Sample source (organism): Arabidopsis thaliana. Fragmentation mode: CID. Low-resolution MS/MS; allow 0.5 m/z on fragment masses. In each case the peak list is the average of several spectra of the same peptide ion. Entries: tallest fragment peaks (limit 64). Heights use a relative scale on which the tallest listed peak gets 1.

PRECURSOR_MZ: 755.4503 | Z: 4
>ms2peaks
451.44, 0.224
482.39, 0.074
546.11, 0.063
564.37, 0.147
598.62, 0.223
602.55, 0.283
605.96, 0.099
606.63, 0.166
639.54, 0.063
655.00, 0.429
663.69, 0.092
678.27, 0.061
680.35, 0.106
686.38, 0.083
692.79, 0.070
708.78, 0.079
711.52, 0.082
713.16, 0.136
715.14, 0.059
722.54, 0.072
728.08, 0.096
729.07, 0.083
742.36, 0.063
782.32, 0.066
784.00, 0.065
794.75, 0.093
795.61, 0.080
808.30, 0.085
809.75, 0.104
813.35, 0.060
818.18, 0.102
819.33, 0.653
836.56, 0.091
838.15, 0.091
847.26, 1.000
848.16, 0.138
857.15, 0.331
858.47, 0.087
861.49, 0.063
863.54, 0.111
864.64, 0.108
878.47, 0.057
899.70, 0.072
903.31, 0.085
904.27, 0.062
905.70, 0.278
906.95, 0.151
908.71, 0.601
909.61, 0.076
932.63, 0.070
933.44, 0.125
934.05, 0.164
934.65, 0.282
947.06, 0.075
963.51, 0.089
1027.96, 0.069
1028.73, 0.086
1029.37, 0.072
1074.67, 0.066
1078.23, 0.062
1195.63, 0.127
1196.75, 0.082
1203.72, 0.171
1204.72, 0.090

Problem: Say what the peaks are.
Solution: 451.44 [y1] | 564.37 [y2] | 878.47 [y4] | 1203.72 [y7] | 602.55 [y7++] | 847.26 [y9++] | 947.06 [y11++] | 1028.73 [y12++] | 686.38 [y12+++] | 1078.23 [y13++] | 963.51 [b6] | 908.71 [b11++] | 861.49 [y4-NH3] | 1195.63 [b8-H2O] | 655.00 [b9-H2O++] | 899.70 [b11-H2O++] | 836.56 [a5] | 1196.75 [b8-H2O isotope] | 1204.72 [y7 isotope]

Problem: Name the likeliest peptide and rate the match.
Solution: (itraq8)-EIGFIVYSIGK(itraq8)PLDQWLK(itraq8) (confidence 0.99)

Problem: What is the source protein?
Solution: UDP-glucose 6-dehydrogenase 3 (UGD3, Q9LF33), residues 457 to 474.

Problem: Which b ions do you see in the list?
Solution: b6 and b11.

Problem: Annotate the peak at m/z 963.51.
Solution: m/z 963.51: b6, the first 6 residues (EIGFIV), charge 1+.

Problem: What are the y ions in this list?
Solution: y1, y2, y4, y7, y9, y11, y12 and y13.